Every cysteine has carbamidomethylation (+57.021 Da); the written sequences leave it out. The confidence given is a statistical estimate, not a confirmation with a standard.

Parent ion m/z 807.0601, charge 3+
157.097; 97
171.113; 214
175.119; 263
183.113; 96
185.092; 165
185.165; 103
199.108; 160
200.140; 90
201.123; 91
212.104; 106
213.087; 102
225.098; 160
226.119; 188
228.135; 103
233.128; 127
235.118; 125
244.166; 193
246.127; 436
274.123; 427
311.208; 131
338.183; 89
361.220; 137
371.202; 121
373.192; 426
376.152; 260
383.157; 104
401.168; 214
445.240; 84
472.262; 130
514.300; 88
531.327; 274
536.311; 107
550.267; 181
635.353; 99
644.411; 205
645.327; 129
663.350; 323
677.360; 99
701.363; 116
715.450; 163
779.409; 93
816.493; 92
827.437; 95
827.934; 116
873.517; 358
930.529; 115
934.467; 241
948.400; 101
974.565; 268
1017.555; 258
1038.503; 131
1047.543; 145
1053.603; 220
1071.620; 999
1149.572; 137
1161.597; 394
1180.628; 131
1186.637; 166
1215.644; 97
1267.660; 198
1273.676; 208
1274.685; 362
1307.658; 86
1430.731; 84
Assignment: CLVVCDSNPTSDPTGTALGISVR (99%)
Mods: only the fixed ones; Theoretical neutral mass: 2418.1519 Da; Explained intensity: 54%; Bonds covered: 15 of 22; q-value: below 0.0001; Neutral mass: 2418.158 Da; Residues the ladder does not order: C1-L2, C5-N8, P9-T10, G19-I20, S21-V22
Ions assigned: 1071.62 is y11, 246.13 is a2, 274.12 is b2, 373.19 is b3, 873.52 is y9, 531.33 is y5, 974.57 is y10, 175.12 is y1, 1053.60 is y11-H2O, 171.11 is int. LG, 401.17 is int. PTSD, 1273.68 is y13, 644.41 is y6, 1186.64 is y12, 185.09 is int. DP-CO, 715.45 is y7, 199.11 is int. PT, 361.22 is y3, 472.26 is b4, 827.93 is y17-H2O 2+, 536.31 is y11 2+, 212.10 is int. NP, 213.09 is int. DP, 948.40 is b8, 183.11 is int. IS-H2O, 816.49 is y8, 201.12 is int. IS, 514.30 is y5-NH3
Looks chimeric with: HSLPDLPYDYGALEPHINAQIMQLHHSK, 4+, precursor 806.91. Ions: 225.10 is b2, 338.18 is b3, 371.20 is y3, 550.27 is b5, 663.35 is b6

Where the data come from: Source organism: Zalophus californianus. Sample details: material: cerebrospinal fluid; setting: stranded animals in rehabilitation, collected post-mortem. Proteins were cut into peptides with trypsin. MS/MS acquired on Orbitrap Fusion Lumos.